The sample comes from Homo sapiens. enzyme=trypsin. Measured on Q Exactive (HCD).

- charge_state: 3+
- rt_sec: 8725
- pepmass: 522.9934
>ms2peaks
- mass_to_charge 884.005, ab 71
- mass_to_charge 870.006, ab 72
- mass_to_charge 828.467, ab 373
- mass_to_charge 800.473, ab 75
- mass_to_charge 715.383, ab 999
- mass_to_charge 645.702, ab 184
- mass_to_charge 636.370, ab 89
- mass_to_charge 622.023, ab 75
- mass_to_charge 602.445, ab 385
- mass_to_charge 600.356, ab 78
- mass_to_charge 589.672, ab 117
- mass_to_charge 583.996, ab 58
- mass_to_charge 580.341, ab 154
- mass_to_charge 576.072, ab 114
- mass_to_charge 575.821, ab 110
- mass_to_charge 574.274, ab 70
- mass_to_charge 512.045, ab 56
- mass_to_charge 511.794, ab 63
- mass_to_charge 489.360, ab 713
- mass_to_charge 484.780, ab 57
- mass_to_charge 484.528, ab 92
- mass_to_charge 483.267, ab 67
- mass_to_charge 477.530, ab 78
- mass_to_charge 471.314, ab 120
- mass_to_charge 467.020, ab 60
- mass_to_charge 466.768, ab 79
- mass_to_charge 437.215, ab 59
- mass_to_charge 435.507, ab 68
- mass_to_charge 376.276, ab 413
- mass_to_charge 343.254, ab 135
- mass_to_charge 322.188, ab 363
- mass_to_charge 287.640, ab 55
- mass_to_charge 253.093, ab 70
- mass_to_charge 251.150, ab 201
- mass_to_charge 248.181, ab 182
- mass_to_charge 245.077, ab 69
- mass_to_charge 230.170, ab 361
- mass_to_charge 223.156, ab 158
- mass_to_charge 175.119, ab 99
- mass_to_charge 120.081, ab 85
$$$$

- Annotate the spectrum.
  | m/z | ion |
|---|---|
| 376.276 | y(1) +K[+229.1629] |
| 489.360 | y(2) +L |
| 602.445 | y(3) +I |
| 343.254 | b(1) +[+229.1629]-L |
| 471.314 | b(2) +Q |
| 600.356 | b(3) +E |
| 715.383 | b(4) +D |
| 828.467 | b(5) +L |
| 483.267 | b(6)^2+ +H |
| 800.473 | a(5) |
| 223.156 | internal LH-CO |
| 245.077 | internal ED |
| 251.150 | internal LH |
| 230.170 | whole tag |

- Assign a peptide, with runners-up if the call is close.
  [+229.1629]-LQEDLHILK[+229.1629]
Confidence in the match: 99%

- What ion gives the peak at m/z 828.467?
  You are looking at b(5) at m/z 828.467, which corresponds to the first 5 residues (LQEDL), charge 1+.

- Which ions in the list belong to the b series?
  b1, b2, b3, b4, b5 and b6.